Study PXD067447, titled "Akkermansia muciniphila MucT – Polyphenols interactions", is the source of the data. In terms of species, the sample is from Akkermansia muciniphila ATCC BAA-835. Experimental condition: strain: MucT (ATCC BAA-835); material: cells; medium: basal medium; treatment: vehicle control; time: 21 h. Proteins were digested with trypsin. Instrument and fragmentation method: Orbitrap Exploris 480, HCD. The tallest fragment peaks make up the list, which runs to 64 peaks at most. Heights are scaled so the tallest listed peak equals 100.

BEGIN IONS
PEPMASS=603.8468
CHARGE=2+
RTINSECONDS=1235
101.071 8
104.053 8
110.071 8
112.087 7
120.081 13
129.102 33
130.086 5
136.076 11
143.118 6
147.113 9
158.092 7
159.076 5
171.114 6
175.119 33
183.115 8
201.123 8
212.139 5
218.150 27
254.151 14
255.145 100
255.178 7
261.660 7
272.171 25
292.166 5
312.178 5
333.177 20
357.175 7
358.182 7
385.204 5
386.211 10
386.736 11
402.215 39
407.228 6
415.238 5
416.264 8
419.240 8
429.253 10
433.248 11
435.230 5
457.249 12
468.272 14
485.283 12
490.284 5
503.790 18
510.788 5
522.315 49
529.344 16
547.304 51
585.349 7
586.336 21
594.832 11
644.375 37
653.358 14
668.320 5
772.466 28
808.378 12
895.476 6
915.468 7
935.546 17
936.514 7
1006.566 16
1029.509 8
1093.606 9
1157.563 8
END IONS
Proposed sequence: ISAYKDLAAVR
Assignment confidence: 99%
Alternative assignments: none
Modified residues: none | Calculated monoisotopic mass: 1205.6768 Da | Share of listed intensity explained: 37% | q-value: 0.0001 | Taxon: Akkermansia muciniphila | Residues whose order the peaks leave open: A8-V10
Fragment assignments: imm. R-NH3 = 112.09; imm. Y = 136.08; y(1)-NH3 = 158.09; y(1) = 175.12; b(2)-H2O = 183.12; b(2) = 201.12; b(3)-H2O = 254.15; y(7)++ = 386.74; a(4) = 407.23; y(4) = 416.26; b(4) = 435.23; y(8)++ = 468.27; y(9)++ = 503.79; y(5) = 529.34; y(10)++ = 547.30; parent-H2O++ = 594.83; y(6) = 644.38; y(7) = 772.47; y(8) = 935.55; y(9) = 1006.57; y(10) = 1093.61